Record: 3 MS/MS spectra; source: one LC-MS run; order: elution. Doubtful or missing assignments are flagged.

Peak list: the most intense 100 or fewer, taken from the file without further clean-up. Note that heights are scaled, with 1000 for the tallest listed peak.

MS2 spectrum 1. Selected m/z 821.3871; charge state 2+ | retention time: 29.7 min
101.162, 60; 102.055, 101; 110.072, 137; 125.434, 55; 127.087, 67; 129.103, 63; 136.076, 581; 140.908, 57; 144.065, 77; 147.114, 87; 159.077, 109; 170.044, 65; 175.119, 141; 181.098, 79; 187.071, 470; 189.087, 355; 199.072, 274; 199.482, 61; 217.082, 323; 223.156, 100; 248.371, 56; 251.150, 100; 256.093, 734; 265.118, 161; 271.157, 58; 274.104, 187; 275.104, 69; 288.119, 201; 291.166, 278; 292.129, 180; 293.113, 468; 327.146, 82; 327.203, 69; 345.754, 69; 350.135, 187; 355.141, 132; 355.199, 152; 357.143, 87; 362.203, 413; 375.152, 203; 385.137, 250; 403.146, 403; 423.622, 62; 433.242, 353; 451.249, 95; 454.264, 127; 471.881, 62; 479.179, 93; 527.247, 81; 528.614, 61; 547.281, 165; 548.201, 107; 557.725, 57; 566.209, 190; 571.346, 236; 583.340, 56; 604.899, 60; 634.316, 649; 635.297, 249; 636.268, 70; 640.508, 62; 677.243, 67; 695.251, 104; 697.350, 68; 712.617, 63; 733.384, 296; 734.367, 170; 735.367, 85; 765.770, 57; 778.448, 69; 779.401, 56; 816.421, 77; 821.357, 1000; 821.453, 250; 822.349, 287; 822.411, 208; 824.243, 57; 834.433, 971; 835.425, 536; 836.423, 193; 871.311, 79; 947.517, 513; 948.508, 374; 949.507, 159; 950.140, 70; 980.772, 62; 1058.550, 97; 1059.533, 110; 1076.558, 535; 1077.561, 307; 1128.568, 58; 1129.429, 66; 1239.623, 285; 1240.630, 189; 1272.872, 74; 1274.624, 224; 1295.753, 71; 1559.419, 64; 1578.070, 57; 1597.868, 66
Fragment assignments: 102.055 immonium E, 129.103 y1-18, 136.076 immonium Y, 147.114 y1, 159.077 int. TG, 187.071 int. GE, 189.087 a2, 199.072 b2-18, 217.082 b2, 256.093 b3-18, 265.118 int. EY-28, 274.104 b3, 275.104 int. EY-18, 288.119 int. TGE, 291.166 y3, 293.113 int. EY, 350.135 int. GEY, 362.203 y4, 375.152 a4, 385.137 b4-18, 403.146 b4, 433.242 y5, 479.179 int. GEYQ(deam), 547.281 y6, 548.201 b5-18, 566.209 b5, 634.316 y7, 677.243 b6-18, 695.251 b6, 733.384 y8, 816.421 y9-18, 834.433 y9, 947.517 y10, 1058.550 y11-18, 1059.533 y11-17, 1076.558 y11, 1077.561 y11+i, 1239.623 y12, 1240.630 y12+i
Putative peptide: DTGEYQ(deam)ITVSNAAGSK, 0.99
Formula: C68H108N18O29
Cleavages seen: 13 of 15
Protein: Titin (TTN, Q8WZ42)

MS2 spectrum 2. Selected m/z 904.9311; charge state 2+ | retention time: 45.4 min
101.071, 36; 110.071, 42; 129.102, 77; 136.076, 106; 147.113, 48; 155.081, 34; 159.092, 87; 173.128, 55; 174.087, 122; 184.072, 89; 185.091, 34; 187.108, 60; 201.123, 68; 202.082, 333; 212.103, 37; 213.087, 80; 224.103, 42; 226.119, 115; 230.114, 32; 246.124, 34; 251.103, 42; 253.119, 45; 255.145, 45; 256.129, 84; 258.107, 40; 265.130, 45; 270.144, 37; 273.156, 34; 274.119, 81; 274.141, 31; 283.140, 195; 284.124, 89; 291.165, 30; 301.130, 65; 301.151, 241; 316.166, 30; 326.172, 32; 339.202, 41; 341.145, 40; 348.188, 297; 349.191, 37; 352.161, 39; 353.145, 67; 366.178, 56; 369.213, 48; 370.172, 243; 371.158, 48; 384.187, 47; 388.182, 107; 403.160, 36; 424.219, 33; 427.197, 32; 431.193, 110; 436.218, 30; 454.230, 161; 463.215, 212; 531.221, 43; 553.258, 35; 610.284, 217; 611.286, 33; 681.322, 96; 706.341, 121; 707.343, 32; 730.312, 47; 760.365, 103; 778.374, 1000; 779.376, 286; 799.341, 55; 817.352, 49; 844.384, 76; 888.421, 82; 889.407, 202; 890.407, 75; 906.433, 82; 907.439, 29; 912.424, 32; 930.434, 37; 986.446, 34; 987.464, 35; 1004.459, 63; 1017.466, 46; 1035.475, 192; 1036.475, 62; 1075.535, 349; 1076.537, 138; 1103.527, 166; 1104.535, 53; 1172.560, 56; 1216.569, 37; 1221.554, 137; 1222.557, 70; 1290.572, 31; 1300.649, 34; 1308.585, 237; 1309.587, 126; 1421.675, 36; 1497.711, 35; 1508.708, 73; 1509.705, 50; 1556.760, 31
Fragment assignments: 101.071 immonium Q, 129.102 y1-18, 147.113 y1, 159.092 immonium W, 173.128 int. SL-28, 174.087 a2, 184.072 b2-18, 187.108 int. SV, 201.123 int. SL, 202.082 b2, 226.119 int. QP, 230.114 int. Q(deam)Q-28, 246.124 int. SW-28, 258.107 int. Q(deam)Q, 273.156 a3, 274.119 int. SW, 274.141 y3-17, 283.140 b3-18, 284.124 b3-17, 291.165 y3, 301.151 b3, 316.166 int. PAF, 348.188 y4, 349.191 y4+i, 370.172 b4-18, 371.158 b4-17, 388.182 b4, 403.160 int. SWQ(deam), 431.193 int. PAFD, 463.215 y5, 531.221 int. SWQ(deam)Q, 610.284 y6, 611.286 y6+i, 681.322 y7, 760.365 y8-18, 778.374 y8, 779.376 y8+i, 888.421 y9-18, 889.407 y9-17, 890.407 y9-17+i, 1017.466 y10-18, 1035.475 y10, 1036.475 y10+i, 1221.554 y11, 1222.557 y11+i, 1290.572 y12-18, 1308.585 y12, 1309.587 y12+i, 1421.675 y13, 1508.708 y14, 1509.705 y14+i
Putative peptide: NSVSLSWQ(deam)QPAFDGGSK, 0.98
Formula: C79H117N21O28
Cleavages seen: 13 of 16
Protein: Titin (TTN, Q8WZ42)

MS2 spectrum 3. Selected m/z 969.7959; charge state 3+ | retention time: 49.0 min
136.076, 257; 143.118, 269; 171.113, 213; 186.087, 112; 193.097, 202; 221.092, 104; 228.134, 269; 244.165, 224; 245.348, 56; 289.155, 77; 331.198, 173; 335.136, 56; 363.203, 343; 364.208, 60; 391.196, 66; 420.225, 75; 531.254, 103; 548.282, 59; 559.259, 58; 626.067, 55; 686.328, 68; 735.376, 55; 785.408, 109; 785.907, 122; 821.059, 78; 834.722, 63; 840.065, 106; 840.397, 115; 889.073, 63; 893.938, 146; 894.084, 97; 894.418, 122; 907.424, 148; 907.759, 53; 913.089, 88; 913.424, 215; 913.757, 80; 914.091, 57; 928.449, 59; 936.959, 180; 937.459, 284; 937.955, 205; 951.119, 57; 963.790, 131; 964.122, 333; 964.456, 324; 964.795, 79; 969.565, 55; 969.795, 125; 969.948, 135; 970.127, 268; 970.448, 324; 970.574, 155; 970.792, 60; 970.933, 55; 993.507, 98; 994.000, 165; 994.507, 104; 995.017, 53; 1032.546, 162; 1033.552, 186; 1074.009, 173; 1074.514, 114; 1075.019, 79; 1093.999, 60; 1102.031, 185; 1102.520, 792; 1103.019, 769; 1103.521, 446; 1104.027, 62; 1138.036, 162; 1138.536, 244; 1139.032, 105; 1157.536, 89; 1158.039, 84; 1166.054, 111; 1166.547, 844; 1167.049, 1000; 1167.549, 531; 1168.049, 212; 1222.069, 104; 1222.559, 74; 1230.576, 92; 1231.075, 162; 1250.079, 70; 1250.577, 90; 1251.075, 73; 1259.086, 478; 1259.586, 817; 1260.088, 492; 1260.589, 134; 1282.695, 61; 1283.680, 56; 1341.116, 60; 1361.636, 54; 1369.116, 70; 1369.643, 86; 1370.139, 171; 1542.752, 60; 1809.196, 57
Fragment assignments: 136.076 immonium Y, 143.118 a2, 171.113 b2, 186.087 int. GQ, 193.097 int. GY-28, 221.092 int. GY, 228.134 b3, 244.165 y2, 331.198 y3, 363.203 a4, 364.208 a4+i, 391.196 b4, 559.259 b6-17, 686.328 b8-18, 735.376 y6, 785.907 y14^2, 893.938 y16^2, 894.084 y25^3, 894.418 y25^3+i, 913.089 y26^3, 913.424 y26^3+i, 913.757 y26^3+2i, 914.091 y26^3+3i, 928.449 y17-18^2, 937.459 y17^2, 937.955 y17^2+i, 963.790 prec-18^3, 964.122 prec-17^3, 964.456 prec-17^3+i, 964.795 prec-17^3+2i, 969.795 prec^3, 970.127 prec^3+i, 994.000 y18^2, 994.507 y18^2+i, 995.017 y18^2+2i, 1074.009 y19^2, 1074.514 y19^2+i, 1075.019 y19^2+2i, 1093.999 y20-17^2, 1102.520 y20^2, 1103.019 y20^2+i, 1103.521 y20^2+2i, 1104.027 y20^2+3i, 1138.036 y21^2, 1138.536 y21^2+i, 1139.032 y21^2+2i, 1157.536 y22-18^2, 1158.039 y22-18^2+i, 1166.547 y22^2, 1167.049 y22^2+i, 1167.549 y22^2+2i, 1168.049 y22^2+3i, 1222.069 y23-17^2, 1230.576 y23^2, 1231.075 y23^2+i, 1250.079 y24-18^2, 1250.577 y24-18^2+i, 1251.075 y24-18^2+2i, 1259.086 y24^2, 1259.586 y24^2+i, 1260.088 y24^2+2i, 1260.589 y24^2+3i, 1283.680 y11, 1369.116 y26^2
Putative peptide: GIGYGQGAGC(cam)LSTDTGEHLGLQFQQ(deam)SPK, 0.45; or GIGYGQGAGC(cam)LSTDTGEHLGLQ(deam)FQQSPK, 0.30; or GIGYGQGAGC(cam)LSTDTGEHLGLQFQ(deam)QSPK, 0.25
Protein: Cysteine and glycine-rich protein 3 (CSRP3, P50461)

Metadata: This one is from Homo sapiens. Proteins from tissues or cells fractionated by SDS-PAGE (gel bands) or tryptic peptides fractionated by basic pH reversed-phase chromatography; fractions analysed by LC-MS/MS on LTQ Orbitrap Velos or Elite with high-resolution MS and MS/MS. Conditions of this sample: clinical group: histologically normal; time: adult; material: heart; extract: basic reversed-phase peptide fractionation; method: basic reversed-phase fractionation, LTQ Orbitrap Velos; fraction: 09. The enzyme used for digestion was trypsin. How were the ions fragmented? By HCD.